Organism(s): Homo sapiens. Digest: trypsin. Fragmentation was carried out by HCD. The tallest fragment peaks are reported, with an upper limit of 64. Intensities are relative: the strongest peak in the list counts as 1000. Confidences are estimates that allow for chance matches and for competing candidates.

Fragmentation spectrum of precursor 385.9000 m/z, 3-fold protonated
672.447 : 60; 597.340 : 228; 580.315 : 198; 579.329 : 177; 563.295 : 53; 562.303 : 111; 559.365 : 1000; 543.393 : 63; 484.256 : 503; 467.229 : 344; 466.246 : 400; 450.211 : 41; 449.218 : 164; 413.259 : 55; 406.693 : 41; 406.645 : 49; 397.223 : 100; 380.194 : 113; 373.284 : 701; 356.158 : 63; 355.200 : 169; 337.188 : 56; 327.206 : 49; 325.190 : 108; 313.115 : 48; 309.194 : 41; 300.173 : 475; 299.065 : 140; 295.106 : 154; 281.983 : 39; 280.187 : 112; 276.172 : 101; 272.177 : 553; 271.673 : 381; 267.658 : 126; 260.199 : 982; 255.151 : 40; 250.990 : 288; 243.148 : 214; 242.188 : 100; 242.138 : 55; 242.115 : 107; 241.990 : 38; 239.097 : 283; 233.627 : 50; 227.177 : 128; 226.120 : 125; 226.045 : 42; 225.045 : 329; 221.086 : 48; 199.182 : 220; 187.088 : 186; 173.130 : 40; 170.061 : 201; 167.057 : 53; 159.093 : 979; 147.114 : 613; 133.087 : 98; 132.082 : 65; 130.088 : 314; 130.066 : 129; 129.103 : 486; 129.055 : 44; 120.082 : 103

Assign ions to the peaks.
129.103 is y1-H2O, 130.088 is y1-NH3, 147.114 is y1, 159.093 is imm(W), 199.182 is internal IL-CO, 226.120 is b2-NH3, 227.177 is internal IL, 233.627 is b5-H2O++, 242.115 is internal PGS, 242.188 is y2-H2O, 243.148 is b2, 260.199 is y2, 271.673 is y4-NH3++, 272.177 is internal LW-CO, 280.187 is y4++, 300.173 is internal LW, 355.200 is internal PGSL, 356.158 is internal NPGS, 373.284 is y3, 380.194 is b4-NH3, 397.223 is b4, 413.259 is internal LWI, 466.246 is b5-H2O, 467.229 is b5-NH3, 484.256 is b5, 559.365 is y4, 579.329 is b6-H2O, 580.315 is b6-NH3, 597.340 is b6, 672.447 is y5

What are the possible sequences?
* KNPGSLWILK (0.90)

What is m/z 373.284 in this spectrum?
m/z 373.284 is due to y3, that is, the last 3 residues (ILK), charge 1+.

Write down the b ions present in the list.
b2, b4, b5 and b6.